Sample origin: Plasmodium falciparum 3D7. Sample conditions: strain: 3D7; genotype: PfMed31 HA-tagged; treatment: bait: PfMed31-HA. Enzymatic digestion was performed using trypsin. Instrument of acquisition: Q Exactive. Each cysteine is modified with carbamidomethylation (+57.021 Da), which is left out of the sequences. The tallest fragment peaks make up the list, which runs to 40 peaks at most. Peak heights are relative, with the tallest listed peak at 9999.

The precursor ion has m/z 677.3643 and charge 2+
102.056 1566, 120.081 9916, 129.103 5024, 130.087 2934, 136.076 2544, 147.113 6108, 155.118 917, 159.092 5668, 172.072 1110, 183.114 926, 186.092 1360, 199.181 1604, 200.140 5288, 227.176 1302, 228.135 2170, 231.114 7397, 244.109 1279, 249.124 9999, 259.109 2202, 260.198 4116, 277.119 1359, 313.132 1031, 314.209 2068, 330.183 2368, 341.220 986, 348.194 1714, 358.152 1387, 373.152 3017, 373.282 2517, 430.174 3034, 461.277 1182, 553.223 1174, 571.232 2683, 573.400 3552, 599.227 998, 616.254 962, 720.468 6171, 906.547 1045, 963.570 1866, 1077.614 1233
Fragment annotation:
147.113,y1 +K
260.198,y2 +L
373.282,y3 +L
573.400,y5 +SL
720.468,y6 +F
906.547,y7 +W
963.570,y8 +G
1077.614,y9 +N
277.119,b2 +EF
129.103,y1-H2O
130.087,y1-NH3
259.109,b2-H2O
373.152,b3-H2O
430.174,b4-H2O
616.254,b5-H2O
102.056,a1
249.124,a2
172.072,internal NG
199.181,internal LL-CO
227.176,internal LL
244.109,internal GW
314.209,internal SLL
330.183,internal FSL-H2O
348.194,internal FSL
358.152,internal NGW
461.277,internal FSLL
120.081,imm(F)
159.092,imm(W)
Peptide matches: {"EFNGWFSLLLK": "99%"}
Modified residues: none; Calculated monoisotopic mass: 1352.7129 Da; Precursor error: +0.9 ppm; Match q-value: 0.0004; Observed mass: 1352.714 Da